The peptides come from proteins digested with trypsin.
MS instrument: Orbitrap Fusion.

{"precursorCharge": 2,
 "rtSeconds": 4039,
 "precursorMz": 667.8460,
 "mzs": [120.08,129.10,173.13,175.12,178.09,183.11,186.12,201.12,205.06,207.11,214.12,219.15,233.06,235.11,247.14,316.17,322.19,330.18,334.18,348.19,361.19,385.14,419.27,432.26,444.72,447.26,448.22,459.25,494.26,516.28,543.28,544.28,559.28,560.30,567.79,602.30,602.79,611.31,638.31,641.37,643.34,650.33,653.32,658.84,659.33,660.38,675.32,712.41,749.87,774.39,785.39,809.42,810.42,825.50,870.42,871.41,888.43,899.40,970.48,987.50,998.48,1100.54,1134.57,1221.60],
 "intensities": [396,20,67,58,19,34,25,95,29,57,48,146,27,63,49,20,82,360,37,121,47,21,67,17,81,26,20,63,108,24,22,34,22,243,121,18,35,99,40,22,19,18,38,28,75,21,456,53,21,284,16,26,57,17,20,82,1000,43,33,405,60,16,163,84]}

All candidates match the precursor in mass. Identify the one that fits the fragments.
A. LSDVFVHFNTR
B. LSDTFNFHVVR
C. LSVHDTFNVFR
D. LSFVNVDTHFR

D (LSFVNVDTHFR). b and y ions matched in the spectrum: 6 for A, 6 for B, 8 for C and 18 for D.

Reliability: 99%
Annotated peaks:
- 120.08: F immonium
- 173.13: a2
- 175.12: y1
- 183.11: b2-H2O
- 186.12: int(VN-CO)
- 201.12: b2
- 207.11: int(SF-CO)
- 214.12: int(VN)
- 219.15: int(FV-CO)
- 235.11: int(SF)
- 247.14: int(FV)
- 316.17: int(SFV-H2O)
- 322.19: y2
- 330.18: b3-H2O
- 334.18: int(SFV)
- 348.19: b3
- 361.19: int(FVN)
- 419.27: a4
- 444.72: y7^2
- 447.26: b4
- 448.22: int(SFVN)
- 459.25: y3
- 494.26: y8^2
- 544.28: b5-NH3
- 559.28: y9-NH3^2
- 560.30: y4
- 567.79: y9^2
- 602.30: y10-H2O^2
- 602.79: y10-NH3^2
- 611.31: y10^2
- 643.34: b6-NH3
- 658.84: prec-H2O^2
- 659.33: prec-NH3^2
- 660.38: b6
- 675.32: y5
- 774.39: y6
- 870.42: y7-H2O
- 871.41: y7-NH3
- 888.43: y7
- 970.48: y8-NH3
- 987.50: y8
- 1134.57: y9
- 1221.60: y10